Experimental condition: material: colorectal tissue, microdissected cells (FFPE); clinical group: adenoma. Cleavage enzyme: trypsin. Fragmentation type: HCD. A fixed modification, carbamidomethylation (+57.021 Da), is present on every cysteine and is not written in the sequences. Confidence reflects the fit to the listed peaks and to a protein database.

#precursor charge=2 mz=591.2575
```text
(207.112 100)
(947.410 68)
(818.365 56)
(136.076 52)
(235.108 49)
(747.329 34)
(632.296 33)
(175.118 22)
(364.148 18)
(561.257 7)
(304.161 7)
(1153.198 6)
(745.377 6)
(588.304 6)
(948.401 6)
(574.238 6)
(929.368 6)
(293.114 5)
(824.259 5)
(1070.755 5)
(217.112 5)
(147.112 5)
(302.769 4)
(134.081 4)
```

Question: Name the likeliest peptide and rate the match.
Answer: AYEADAQEQ(+0.98)R - highly likely, 90% / AYEADAQ(+0.98)EQR - less likely, 5%

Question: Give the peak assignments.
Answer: 136.076 immonium Y | 175.118 y1 | 207.112 a2 | 235.108 b2 | 293.114 internal YE | 304.161 y2 | 364.148 b3 | 561.257 y4 | 632.296 y5 | 747.329 y6 | 818.365 y7 | 947.410 y8

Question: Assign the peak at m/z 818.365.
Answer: Peak at m/z 818.365, assigned y7: the last 7 residues (ADAQEQR), charge 1+.

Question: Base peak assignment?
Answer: m/z 207.112 is a2: the first 2 residues (AY), charge 1+, minus CO.

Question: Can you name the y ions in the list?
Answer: y1, y2, y4, y5, y6, y7 and y8.

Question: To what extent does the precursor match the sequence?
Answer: Expected m/z 591.2571; deviation +0.7 ppm.